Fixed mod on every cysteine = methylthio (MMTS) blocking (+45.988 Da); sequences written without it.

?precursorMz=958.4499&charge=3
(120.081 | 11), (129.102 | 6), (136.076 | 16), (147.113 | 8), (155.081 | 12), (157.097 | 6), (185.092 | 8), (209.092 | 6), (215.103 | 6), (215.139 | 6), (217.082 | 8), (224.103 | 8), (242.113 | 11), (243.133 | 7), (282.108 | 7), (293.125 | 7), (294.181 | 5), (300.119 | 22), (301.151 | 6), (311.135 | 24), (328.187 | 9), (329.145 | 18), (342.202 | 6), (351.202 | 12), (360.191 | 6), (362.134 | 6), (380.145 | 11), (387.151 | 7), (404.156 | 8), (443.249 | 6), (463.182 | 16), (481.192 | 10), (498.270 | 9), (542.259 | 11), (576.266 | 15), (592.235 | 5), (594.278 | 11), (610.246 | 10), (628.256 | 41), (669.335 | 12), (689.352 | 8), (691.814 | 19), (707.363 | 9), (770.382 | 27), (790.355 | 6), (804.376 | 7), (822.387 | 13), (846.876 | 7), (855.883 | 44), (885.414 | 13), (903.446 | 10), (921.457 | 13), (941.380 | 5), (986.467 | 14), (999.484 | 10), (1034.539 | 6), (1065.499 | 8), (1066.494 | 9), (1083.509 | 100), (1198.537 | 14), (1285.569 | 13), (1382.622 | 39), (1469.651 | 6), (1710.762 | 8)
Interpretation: TDYTLLDVLEPGSSPSDPTDTGNFGFK
Probability: 0.99
Theoretical neutral mass: 2872.3291 Da
Error: -0.4 ppm
Explained intensity: 82%
Bonds covered: 21 of 26
Source protein: Gasdermin-A (GSDMA, Q96QA5)
Position in protein: 56-82
Protein's organism: Homo sapiens
Neutral mass: 2872.328 Da
Residues the ladder does not order: T1-D2, P11-S13, P18-T19, G22-N23
What each peak is: imm F = 120.081, y1-H2O = 129.102, imm Y = 136.076, y1 = 147.113, internal-PG = 155.081, internal-SP-CO = 157.097, internal-SP = 185.092, internal-DV = 215.103, internal-TL = 215.139, b2 = 217.082, internal-PGS-H2O = 224.103, internal-PGS = 242.113, internal-LE = 243.133, internal-PSD-H2O = 282.108, y2 = 294.181, internal-PSD = 300.119, internal-LDV = 328.187, internal-PGSS = 329.145, internal-LLD = 342.202, y3 = 351.202, b3-H2O = 362.134, b3 = 380.145, internal-SPSD = 387.151, internal-TLLD = 443.249, b4-H2O = 463.182, b4 = 481.192, y4 = 498.270, y10++ = 542.259, b5-H2O = 576.266, b5 = 594.278, y6 = 669.335, b6-H2O = 689.352, y13++ = 691.814, b6 = 707.363, y7 = 770.382, b7-H2O = 804.376, b7 = 822.387, y17-H2O++ = 846.876, y17++ = 855.883, y8 = 885.414, b8-H2O = 903.446, b8 = 921.457, b9 = 1034.539, y10-H2O = 1065.499, y10-H2O M+1 = 1066.494, y10 = 1083.509, y11 = 1198.537, y12 = 1285.569, y13 = 1382.622, y14 = 1469.651, y17 = 1710.762

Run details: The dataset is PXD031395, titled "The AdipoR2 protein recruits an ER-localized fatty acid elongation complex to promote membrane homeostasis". Organisms in this study: Caenorhabditis elegans and Homo sapiens. Experimental condition: strain: HEK293; material: cells; extract: anti-HA immunoprecipitate; method: Q Exactive HF, HCD. Protease: trypsin. Fragmentation technique: HCD.